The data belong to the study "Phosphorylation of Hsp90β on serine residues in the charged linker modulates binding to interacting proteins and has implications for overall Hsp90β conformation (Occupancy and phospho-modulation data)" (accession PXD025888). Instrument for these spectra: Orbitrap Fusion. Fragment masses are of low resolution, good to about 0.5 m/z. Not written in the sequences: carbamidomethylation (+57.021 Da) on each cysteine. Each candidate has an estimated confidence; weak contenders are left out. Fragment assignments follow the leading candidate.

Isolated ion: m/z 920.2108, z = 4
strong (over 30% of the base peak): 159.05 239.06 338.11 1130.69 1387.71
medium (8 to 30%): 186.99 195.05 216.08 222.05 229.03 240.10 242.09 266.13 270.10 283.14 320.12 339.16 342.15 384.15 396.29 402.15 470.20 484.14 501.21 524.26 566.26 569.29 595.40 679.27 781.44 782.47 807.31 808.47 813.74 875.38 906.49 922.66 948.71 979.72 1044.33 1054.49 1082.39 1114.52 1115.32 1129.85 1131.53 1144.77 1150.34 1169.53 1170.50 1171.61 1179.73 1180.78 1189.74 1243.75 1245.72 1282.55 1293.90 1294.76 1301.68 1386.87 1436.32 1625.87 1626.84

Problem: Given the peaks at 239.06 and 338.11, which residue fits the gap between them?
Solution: The step is 99.05; valine (V) has residue mass 99.07 and matches it.

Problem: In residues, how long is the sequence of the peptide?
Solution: The peptide has 30 residues.

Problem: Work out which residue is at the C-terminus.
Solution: K, that is, lysine.

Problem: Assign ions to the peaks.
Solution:
283.14	y2 +QK[Label:13C(6)15N(2)]
396.29	y3 +I
524.26	y4 +Q
595.40	y5 +A
781.44	y6 +W
1054.49	y8 +CL
1169.53	y9 +D
1282.55	y10 +L
1150.34	y18^2
1293.90	y21^2 +TAD
1386.87	y22^2 +W
1436.32	y23^2 +V
1114.52	y27^3
239.06	b2 +TH
338.11	b3 +V
566.26	b5 +PM
679.27	b6 +L
807.31	b7 +Q
906.49	b8 +V
266.13	y2-NH3
320.12	b3-H2O
1189.74	b20-H2O^2
875.38	b15^2 or b22^3
159.05	imm W
782.47	y6+i
808.47	b7+i
1170.50	y9+i

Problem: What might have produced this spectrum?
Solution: THVPMLQVWTADK[Label:13C(6)15N(2)]PHPQEEYLDCLWAQIQK[Label:13C(6)15N(2)]
Est. probability: 0.99

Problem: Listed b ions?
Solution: b2, b3, b5, b6, b7 and b8.

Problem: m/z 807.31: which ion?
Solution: It is b7 at m/z 807.31: the first 7 residues (THVPMLQ), charge 1+.